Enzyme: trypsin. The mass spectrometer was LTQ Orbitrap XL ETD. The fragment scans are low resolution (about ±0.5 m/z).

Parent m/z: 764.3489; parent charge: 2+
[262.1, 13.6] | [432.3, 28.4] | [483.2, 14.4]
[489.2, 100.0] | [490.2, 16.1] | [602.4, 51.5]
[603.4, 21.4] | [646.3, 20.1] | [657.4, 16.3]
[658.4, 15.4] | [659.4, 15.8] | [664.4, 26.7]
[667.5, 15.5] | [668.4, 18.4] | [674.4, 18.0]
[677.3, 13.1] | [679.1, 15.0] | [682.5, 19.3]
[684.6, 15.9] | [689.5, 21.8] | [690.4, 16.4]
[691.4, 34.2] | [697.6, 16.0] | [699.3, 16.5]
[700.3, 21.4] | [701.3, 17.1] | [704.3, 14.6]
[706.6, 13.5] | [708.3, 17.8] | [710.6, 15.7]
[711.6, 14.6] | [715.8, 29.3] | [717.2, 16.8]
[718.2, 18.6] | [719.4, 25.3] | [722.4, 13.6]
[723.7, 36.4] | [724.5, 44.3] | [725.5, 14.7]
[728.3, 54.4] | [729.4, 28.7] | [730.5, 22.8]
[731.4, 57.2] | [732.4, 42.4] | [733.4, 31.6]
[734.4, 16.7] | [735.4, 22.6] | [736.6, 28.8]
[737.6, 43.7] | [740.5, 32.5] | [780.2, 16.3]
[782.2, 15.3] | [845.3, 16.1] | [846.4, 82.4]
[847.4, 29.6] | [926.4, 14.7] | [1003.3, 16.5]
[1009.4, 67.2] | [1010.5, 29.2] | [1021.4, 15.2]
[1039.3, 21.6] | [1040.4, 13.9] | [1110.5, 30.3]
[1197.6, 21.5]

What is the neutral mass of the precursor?
Result 1526.683 Da; calc: (m/z − 1.00728) × 2.

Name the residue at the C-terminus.
Arginine, R.

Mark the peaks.
ion	m/z
y2 +SR	262.1
y4 +GL	432.3
y5 +G	489.2
y6 +I	602.4
y7 +E	731.4
y8 +D	846.4
y9 +Y	1009.4
y10 +T	1110.5
y11 +S	1197.6
y13(2+) +SD	700.3
b9	926.4
b10 +I	1039.3
b10-18	1021.4
y5 13C	490.2
y6 13C	603.4
y8 13C	847.4
y9 13C	1010.5
b10 13C	1040.4

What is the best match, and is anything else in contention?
{"AGSDSTYDEIGGLSR": "99%"}

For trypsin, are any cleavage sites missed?
Zero.

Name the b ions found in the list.
b9 and b10.

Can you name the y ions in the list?
y2, y4, y5, y6, y7, y8, y9, y10, y11 and y13.